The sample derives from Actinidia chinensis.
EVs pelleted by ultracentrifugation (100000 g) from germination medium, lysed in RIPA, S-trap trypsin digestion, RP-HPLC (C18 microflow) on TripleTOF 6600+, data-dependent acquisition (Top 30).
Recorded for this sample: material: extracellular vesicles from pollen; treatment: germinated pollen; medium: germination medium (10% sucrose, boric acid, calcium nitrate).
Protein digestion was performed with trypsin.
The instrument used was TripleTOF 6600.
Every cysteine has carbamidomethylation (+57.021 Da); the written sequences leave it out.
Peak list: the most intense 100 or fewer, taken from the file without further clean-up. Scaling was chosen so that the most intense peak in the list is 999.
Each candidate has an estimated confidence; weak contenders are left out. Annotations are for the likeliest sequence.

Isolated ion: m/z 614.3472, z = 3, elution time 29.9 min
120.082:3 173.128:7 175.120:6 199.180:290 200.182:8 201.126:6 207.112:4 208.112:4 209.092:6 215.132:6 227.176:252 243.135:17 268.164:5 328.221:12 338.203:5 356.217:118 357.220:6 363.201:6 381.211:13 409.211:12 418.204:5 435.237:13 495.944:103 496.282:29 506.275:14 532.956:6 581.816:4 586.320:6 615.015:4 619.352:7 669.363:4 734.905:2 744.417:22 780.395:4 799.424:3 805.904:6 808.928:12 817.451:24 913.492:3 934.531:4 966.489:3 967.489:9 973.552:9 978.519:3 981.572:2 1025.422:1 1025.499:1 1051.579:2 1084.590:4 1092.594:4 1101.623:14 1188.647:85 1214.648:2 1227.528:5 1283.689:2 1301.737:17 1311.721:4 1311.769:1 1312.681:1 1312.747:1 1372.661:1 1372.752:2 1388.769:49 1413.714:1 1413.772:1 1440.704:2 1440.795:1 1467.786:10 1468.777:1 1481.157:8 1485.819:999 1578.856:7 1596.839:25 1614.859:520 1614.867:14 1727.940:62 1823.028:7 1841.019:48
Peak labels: {"175.120": "y1 +R", "435.237": "y3 +PY", "506.275": "y4 +A", "619.352": "y5 +I", "817.451": "y7 +PT", "973.552": "y8 +R", "1101.623": "y9 +Q", "1188.647": "y10 +S", "1301.737": "y11 +L", "1388.769": "y12 +S", "1485.819": "y13 +P", "495.944": "y13(3+)", "1614.859": "y14 +E", "1727.940": "y15 +L", "227.176": "b2 +LL", "356.217": "b3 +E", "418.204": "y3-NH3", "1084.590": "y9-NH3", "586.320": "y10-NH3(2+)", "1467.786": "y13-H2O", "734.905": "y13-NH3(2+)", "1596.839": "y14-H2O", "799.424": "y14-NH3(2+)", "338.203": "b3-H2O", "199.180": "a2", "328.221": "a3", "243.135": "LE internal", "200.182": "a2 M+1", "357.220": "b3 M+1", "496.282": "y13(3+) M+1", "1468.777": "y13-H2O M+1"}
Best match: LLEPSLSQRPTIAPYR
Probability correct: 0.99
Modifications: none
Intensity explained: 91%
Cleavages seen: 13 of 15
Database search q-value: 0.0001
Precursor neutral mass: 1840.020 Da
Residues the ladder does not order: P10-T11, P14-Y15